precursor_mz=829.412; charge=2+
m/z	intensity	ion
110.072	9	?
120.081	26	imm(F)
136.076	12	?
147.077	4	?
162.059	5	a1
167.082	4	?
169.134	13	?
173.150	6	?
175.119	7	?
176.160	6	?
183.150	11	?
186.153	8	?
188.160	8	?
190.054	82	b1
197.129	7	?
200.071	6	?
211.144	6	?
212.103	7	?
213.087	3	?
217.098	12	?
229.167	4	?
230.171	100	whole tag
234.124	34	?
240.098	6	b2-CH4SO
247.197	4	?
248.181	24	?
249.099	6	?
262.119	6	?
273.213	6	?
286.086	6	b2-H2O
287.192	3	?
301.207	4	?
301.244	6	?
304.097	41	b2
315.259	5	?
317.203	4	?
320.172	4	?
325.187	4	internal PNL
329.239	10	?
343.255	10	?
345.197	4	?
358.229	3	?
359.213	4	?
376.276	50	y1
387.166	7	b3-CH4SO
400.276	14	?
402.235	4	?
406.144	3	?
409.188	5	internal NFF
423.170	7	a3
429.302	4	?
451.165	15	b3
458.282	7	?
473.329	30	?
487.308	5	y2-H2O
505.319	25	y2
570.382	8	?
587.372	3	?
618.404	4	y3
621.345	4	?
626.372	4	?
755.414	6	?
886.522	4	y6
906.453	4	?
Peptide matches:
* (ac)-M(ox)NFFSSGPNLEK(tmt), almost certain
Chemical formula: C71[13C]4H113N16[15N]O23S
Theoretical neutral mass: 1656.8020 Da
Matched intensity: 52%
Backbone bonds with an ion: 7 of 11
Precursor neutral mass: 1656.809 Da
Residues whose order the peaks leave open: F4-S6, G7-N9

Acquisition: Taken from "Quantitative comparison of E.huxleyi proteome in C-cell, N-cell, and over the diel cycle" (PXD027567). The biological source of the sample is Emiliania huxleyi. The protease used was trypsin. Acquired on Q Exactive HF with HCD.